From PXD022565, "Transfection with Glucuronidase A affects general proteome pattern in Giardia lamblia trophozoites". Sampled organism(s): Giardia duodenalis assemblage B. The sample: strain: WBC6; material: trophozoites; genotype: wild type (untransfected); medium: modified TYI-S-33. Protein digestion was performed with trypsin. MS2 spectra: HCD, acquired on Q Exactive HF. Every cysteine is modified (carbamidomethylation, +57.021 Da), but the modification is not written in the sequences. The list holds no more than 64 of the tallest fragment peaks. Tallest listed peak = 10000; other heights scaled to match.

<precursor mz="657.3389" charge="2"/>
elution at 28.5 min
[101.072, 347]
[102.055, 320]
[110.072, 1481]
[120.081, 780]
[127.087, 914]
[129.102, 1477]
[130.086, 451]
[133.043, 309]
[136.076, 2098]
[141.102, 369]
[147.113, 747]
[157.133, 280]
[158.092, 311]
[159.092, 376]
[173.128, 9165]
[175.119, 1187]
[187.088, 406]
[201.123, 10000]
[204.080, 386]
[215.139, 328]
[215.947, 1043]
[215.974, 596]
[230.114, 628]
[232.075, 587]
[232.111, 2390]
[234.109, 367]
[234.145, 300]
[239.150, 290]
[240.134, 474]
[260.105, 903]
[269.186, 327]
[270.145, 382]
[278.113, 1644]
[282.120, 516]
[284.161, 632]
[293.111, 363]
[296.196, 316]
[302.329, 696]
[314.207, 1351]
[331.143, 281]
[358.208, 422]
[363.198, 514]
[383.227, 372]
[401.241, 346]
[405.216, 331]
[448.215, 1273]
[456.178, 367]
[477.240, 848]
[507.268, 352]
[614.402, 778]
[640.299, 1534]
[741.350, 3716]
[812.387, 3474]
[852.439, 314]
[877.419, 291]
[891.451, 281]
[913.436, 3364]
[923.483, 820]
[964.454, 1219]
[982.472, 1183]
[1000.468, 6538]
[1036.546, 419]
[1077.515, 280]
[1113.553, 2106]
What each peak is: 175.119 is y1 +R | 363.198 is y3 +ST | 477.240 is y4 +N | 640.299 is y5 +Y | 741.350 is y6 +T | 812.387 is y7 +A | 913.436 is y8 +T | 1000.468 is y9 +S | 1113.553 is y10 +L | 201.123 is b2 +SL | 314.207 is b3 +L | 401.241 is b4 +S | 158.092 is y1-NH3 | 448.215 is y8-H2O^2+ | 296.196 is b3-H2O | 383.227 is b4-H2O | 173.128 is a2 | 278.113 is internal-YN | 136.076 is imm(Y)
Candidates, best first:
#1 SLLSTATYNSTR: 0.99
Mods: none | Chemical formula: C55H92N16O21 | Calculated mass: 1312.6623 Da | Matched intensity: 65% | Cleavages seen: 9 of 11 | Order taken from the database: S1-L2, S10-T11